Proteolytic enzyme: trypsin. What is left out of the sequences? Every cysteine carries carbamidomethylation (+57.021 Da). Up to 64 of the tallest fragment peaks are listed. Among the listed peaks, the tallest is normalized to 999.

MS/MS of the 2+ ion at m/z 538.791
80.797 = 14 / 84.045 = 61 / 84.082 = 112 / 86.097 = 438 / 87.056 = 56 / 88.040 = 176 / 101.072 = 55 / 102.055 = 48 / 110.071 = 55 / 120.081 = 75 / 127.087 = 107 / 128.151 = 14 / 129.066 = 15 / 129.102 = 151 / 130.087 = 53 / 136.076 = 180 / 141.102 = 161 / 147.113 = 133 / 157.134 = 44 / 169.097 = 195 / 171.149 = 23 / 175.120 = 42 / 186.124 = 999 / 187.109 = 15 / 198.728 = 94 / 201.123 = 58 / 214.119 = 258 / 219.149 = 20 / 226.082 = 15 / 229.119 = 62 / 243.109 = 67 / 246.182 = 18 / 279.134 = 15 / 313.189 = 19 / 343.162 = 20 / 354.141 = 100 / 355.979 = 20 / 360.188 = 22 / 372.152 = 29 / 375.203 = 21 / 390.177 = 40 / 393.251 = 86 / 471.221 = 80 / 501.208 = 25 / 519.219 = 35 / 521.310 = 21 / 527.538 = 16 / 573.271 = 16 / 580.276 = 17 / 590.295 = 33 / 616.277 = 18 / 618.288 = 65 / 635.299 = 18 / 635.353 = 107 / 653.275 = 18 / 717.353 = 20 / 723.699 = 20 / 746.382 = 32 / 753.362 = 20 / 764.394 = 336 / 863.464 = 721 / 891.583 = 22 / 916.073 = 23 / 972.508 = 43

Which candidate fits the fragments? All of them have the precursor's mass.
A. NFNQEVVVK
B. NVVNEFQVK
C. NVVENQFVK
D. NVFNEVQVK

Candidate C: NVVENQFVK. Matched ions (b and y): 2 for A, 7 for B, 9 for C and 4 for D.

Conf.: 99%
Assigned peaks: [(147.113, "y1"), (246.182, "y2"), (393.251, "y3"), (521.310, "y4"), (635.353, "y5"), (764.394, "y6"), (863.464, "y7"), (214.119, "b2"), (313.189, "b3"), (129.102, "y1-H2O"), (130.087, "y1-NH3"), (746.382, "y6-H2O"), (87.056, "a1"), (186.124, "a2"), (201.123, "internal VE-CO"), (229.119, "internal VE"), (243.109, "internal NQ"), (343.162, "internal VEN"), (354.141, "internal ENQ-H2O"), (372.152, "internal ENQ"), (375.203, "internal QFV"), (390.177, "internal NQF"), (471.221, "internal VENQ"), (519.219, "internal ENQF"), (84.045, "E-H2O immonium"), (84.082, "K-NH3 immonium"), (101.072, "Q immonium"), (102.055, "E immonium"), (120.081, "F immonium")]